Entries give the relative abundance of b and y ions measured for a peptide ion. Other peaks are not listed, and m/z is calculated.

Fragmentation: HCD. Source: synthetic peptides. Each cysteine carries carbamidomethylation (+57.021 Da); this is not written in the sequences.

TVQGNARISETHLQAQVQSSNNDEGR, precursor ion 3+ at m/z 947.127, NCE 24
232.140 22 y2
361.183 31 y3
476.210 15 y4
647.829 47 b12++
704.371 61 b13++
768.400 100 b14++
791.328 17 y7
803.918 70 b15++
867.948 74 b16++
878.360 34 y8
892.420 33 y16++
917.482 95 b17++
981.511 62 b18++
1056.543 34 b10
1105.487 41 y10
1233.545 24 y11
1240.100 17 b23++
1294.650 22 b12
1304.583 43 y12
1407.734 20 b13
1432.641 38 y13

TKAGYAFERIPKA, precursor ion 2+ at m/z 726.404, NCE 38
218.150 15 y2
230.150 43 b2
301.187 21 b3
315.203 32 y3
358.208 6 b4
584.388 19 y5
675.880 9 y12++
713.430 10 y6
860.499 29 y7
931.536 48 y8
1024.521 17 b9
1094.599 21 y9
1151.621 66 y10
1222.658 100 y11

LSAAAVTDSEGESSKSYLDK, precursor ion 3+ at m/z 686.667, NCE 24
147.113 10 y1
201.123 41 b2
272.160 16 b3
343.198 12 b4
557.275 26 y10++
665.312 37 y12++
722.826 21 y13++
773.349 70 y14++
822.884 80 y15++
858.402 100 y16++
893.921 61 y17++
929.439 78 y18++
972.955 59 y19++

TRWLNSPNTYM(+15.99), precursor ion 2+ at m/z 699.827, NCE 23
166.053 100 y1
258.156 21 b2
329.117 73 y2
430.164 23 y3
444.235 6 b3
485.249 2 b8++
535.773 33 b9++
544.207 4 y4
557.319 37 b4
617.304 20 b10++
641.260 77 y5
671.362 70 b5
728.292 45 y6
758.394 91 b6
842.335 17 y7
855.447 3 b7
955.419 4 y8
969.490 41 b8
1070.538 85 b9
1141.498 21 y9
1233.601 99 b10

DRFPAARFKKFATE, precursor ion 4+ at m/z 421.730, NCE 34
148.060 70 y1
210.106 1 b3++
249.108 12 y2
258.632 6 b4++
272.135 73 b2
294.150 2 b5++
406.568 5 b10+++
407.720 6 b7++
419.204 100 b3
422.572 4 y11+++
455.591 7 b11+++
479.270 21 b12+++
481.254 3 b8++
512.953 41 b13+++
545.301 12 b9++
549.309 22 y9++
584.827 31 y10++
609.349 9 b10++
633.354 11 y11++
682.883 5 b11++
718.401 5 b12++
723.404 1 y6